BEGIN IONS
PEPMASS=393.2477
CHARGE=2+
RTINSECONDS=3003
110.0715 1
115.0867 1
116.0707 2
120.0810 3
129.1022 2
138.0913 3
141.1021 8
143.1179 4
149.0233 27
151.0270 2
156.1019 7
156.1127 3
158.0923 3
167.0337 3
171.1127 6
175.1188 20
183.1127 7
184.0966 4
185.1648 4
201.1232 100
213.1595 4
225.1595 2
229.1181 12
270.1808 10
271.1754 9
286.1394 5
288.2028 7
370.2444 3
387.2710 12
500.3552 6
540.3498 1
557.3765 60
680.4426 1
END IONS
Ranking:
1) DLGLVIR, probability 0.99
Modifications: none; Calculated monoisotopic mass: 784.4807 Da; Precursor error: +0.2 ppm; Share of listed intensity explained: 78%; Backbone bonds with an ion: 5 of 6; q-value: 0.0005; Protein: Cell division protein Ftn2 (Synpcc7942_1943, Q93AK0); Precursor neutral mass: 784.481 Da; Residues the ladder does not order: D1-L2
Marked peaks: 175.1188 y1, 288.2028 y2, 387.2710 y3, 500.3552 y4, 557.3765 y5, 229.1181 b2, 286.1394 b3, 158.0923 y1-NH3, 271.1754 y2-NH3, 370.2444 y3-NH3, 540.3498 y5-NH3, 201.1232 a2, 143.1179 int. LG-CO, 171.1127 int. LG, 185.1648 int. LV-CO, 213.1595 int. LV, 270.1808 int. GLV

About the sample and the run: Sampled organism(s): Synechococcus elongatus PCC 7942 = FACHB-805. Sample details: strain: PCC 7942; material: isolated thylakoid membranes; genotype: wild type; medium: BG11; treatment: growth light (40 µmol photons m-2 s-1); time: 14 days. Proteolysis: trypsin. The peptides were measured on Q Exactive.